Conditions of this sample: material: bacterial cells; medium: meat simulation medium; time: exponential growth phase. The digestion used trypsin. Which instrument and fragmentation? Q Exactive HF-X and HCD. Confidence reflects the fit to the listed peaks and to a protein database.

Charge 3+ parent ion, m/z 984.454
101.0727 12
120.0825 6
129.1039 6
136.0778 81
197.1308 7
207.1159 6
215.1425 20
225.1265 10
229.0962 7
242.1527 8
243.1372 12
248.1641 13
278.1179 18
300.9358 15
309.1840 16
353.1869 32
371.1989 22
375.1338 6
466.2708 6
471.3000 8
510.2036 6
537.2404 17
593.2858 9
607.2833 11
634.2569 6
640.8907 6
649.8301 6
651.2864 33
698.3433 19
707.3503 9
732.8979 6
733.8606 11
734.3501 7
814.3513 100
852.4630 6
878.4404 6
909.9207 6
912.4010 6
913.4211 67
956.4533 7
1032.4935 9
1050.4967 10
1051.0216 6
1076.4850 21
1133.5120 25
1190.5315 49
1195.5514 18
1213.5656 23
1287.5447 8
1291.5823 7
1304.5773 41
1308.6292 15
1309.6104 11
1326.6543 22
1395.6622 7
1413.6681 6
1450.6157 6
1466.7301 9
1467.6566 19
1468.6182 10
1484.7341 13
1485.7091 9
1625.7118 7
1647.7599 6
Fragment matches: 248.1641 = y2 +TK; 537.2404 = y4 +C[Carbamidomethyl]E; 651.2864 = y5 +N; 814.3513 = y6 +Y; 913.4211 = y7 +V; 1076.4850 = y8 +Y; 1133.5120 = y9 +G; 1190.5315 = y10 +G; 1304.5773 = y11 +N; 1625.7118 = y14 +SAY; 243.1372 = b2 +EL; 371.1989 = b3 +Q; 878.4404 = b7; 1050.4967 = b9 +N[Deamidated]G; 1213.5656 = b10 +Y; 607.2833 = b10++; 1326.6543 = b11 +I; 707.3503 = b12++ +S; 1484.7341 = b13 +A; 129.1039 = y1-H2O; 634.2569 = y5-NH3; 1287.5447 = y11-NH3; 1450.6157 = y12-NH3; 225.1265 = b2-H2O; 353.1869 = b3-H2O; 466.2708 = b4-H2O; 1032.4935 = b9-H2O; 1195.5514 = b10-H2O; 1308.6292 = b11-H2O; 1395.6622 = b12-H2O; 698.3433 = b12-H2O++; 733.8606 = b13-H2O++; 734.3501 = b13-NH3++; 215.1425 = a2; 229.0962 = int(NGG); 242.1527 = int(LQ); 278.1179 = int(YN); 510.2036 = int(EQHN[Deamidated]); 101.0727 = imm. Q; 136.0778 = imm. Y
Top candidate: ELQLEQHN[Deamidated]GYISAYNGGYVYNC[Carbamidomethyl]ETK
Estimated probability: 95%
Modifications: deamidation on N8 and carbamidomethylation on C22; Monoisotopic mass: 2950.3080 Da; Matched intensity: 80%; Bond coverage: 17 of 24; Source protein: Cof-type HAD-IIB family hydrolase (BTBSAS_40133, A0A291KEW8); Residues: 55-79; Species: Brochothrix thermosphacta; Stretches of unproven order: E1-L2, L4-H7, N8-G9, C22-E23, T24-K25